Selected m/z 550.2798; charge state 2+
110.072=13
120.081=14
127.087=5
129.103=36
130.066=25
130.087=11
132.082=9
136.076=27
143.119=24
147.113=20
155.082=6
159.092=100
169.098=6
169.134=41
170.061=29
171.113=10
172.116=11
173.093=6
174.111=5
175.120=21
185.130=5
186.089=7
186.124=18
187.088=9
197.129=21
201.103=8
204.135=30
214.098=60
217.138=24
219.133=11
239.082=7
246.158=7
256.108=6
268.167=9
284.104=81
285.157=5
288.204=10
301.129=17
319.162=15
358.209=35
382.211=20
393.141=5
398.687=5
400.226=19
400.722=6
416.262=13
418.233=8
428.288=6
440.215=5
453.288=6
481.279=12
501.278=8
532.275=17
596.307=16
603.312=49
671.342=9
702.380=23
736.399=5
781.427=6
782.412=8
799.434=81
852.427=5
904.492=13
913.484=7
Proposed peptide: WNPVANVDGK
Confidence in the match: 0.99
Could also be: -
Calculated monoisotopic mass: 1098.5458 Da | Error: -0.7 ppm | Share of listed intensity explained: 60% | Bonds covered: 9 of 9 | Measured neutral mass: 1098.545 Da
Matched peaks:
y1-H2O 129.103
y1-NH3 130.087
int(VA-CO) 143.119
y1 147.113
imm(W) 159.092
int(PV-CO) 169.134
int(VA) 171.113
int(AN) 186.089
y2-H2O 186.124
int(PV) 197.129
y2 204.135
int(PVA) 268.167
b2-NH3 284.104
int(VAN) 285.157
b2 301.129
y3 319.162
int(NPVA) 382.211
y4 418.233
int(PVANV) 481.279
y5 532.275
int(PVANVD) 596.307
y6 603.312
y7 702.380
y8-H2O 781.427
y8-NH3 782.412
y8 799.434
y9 913.484

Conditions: Proteins were proteolysed with trypsin. Peptide fragmentation: HCD.